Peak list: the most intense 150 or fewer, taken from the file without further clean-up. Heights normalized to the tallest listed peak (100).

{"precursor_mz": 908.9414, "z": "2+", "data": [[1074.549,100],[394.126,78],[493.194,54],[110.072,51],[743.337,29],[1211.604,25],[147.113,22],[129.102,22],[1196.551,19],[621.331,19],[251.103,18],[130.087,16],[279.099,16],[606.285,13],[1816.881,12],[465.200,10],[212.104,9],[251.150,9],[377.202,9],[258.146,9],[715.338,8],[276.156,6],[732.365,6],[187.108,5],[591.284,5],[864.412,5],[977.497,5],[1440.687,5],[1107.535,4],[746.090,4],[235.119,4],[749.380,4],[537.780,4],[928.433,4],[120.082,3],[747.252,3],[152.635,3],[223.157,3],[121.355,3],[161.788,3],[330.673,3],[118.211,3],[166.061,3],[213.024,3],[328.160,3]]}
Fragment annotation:
- 147.11: y1 +K
- 276.16: y2 +E
- 377.20: y3 +T
- 621.33: y5 +PF
- 749.38: y6 +Q
- 864.41: y7 +D
- 977.50: y8 +L
- 1074.55: y9 +P
- 537.78: y9++
- 1211.60: y10 +H
- 279.10: b2 +DY
- 394.13: b3 +D
- 493.19: b4 +V
- 606.29: b5 +I
- 743.34: b6 +H
- 1196.55: b10
- 1440.69: b12 +PF
- 129.10: y1-H2O
- 130.09: y1-NH3
- 258.15: y2-H2O
- 732.37: y6-NH3
- 251.10: a2
- 465.20: a4
- 715.34: a6
- 1816.88: prec
- 223.16: IH-CO internal
- 235.12: HP internal
- 251.15: IH internal
- 110.07: imm. H
- 120.08: imm. F
Proposed peptides:
1) DYDVIHPLDQPFTEK - near certain, 99%
Chemical formula: C83H121N19O27
Calculated monoisotopic mass: 1815.8679 Da
Error: +0.2 ppm
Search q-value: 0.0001
From protein: Dihydroxy-acid dehydratase (ilvD, P51785)
Precursor neutral mass: 1815.868 Da
Residues the ladder does not order: D1-Y2, P11-F12

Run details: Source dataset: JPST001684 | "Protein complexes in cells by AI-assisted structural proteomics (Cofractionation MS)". The material is from Bacillus subtilis subsp. subtilis str. 168. Experimental condition: strain: 168. Proteins were cut into peptides with trypsin. Acquisition was done on Q Exactive.